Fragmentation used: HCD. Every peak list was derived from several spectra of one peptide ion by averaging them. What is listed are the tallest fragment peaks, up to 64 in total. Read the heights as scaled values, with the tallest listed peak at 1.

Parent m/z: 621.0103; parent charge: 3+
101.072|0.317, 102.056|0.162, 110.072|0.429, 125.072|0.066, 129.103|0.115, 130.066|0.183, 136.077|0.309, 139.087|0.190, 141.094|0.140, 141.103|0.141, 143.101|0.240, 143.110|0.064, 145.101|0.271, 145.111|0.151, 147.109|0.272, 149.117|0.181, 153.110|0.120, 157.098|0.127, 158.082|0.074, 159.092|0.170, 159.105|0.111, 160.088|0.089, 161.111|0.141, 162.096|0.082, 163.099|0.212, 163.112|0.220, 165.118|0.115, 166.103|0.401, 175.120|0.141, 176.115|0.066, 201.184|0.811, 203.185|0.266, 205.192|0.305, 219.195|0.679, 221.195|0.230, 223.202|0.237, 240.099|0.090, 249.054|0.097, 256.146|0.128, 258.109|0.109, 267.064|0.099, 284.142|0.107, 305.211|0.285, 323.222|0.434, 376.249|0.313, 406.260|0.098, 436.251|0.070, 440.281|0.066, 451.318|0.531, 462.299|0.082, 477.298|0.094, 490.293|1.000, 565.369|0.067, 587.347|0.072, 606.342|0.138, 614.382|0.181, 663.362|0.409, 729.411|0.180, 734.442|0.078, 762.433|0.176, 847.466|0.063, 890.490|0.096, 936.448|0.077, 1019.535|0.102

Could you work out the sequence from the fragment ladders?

The precursor, m/z 621.0103 with charge state 3+, has neutral mass 1860.009 Da.

y ions in order from the C-terminus, measured from water plus a proton (19.018):
y1 451.318: +432.300 = K(+304.21)
y2 614.382: +163.064 = Y
y3 729.411: +115.029 = D
Last y ion to whole peptide (MH+): 1131.61 = a gap that this step does not resolve

Reading the b ions from the N-terminus, with a proton (1.007) as the start:
b1 406.260: +405.253 = T with the terminal +304.21
b2 477.298: +71.038 = A
b3 606.342: +129.044 = E
b4 663.362: +57.020 = G
b5 762.433: +99.071 = V
b6 890.490: +128.057 = Q
b7 1019.535: +129.045 = E

From b 1019.535, y 729.411 and the neutral mass: 113.08 = L/I

The peptide matched here is (+304.21)-TAEGVQEIDYK(+304.21); its mass is calculated as 1860.009 Da. Caveat: nothing in these steps tells L from I.

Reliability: high, 99%
Annotated peaks: y1 451.318, b4 663.362, imm Q 101.072, imm Y 136.077, intact tag 305.211, y2 614.382, y3 729.411, b5 762.433, imm E 102.056, b3 606.342, b7 1019.535, b1 406.260, b6 890.490, b2 477.298, a5 734.442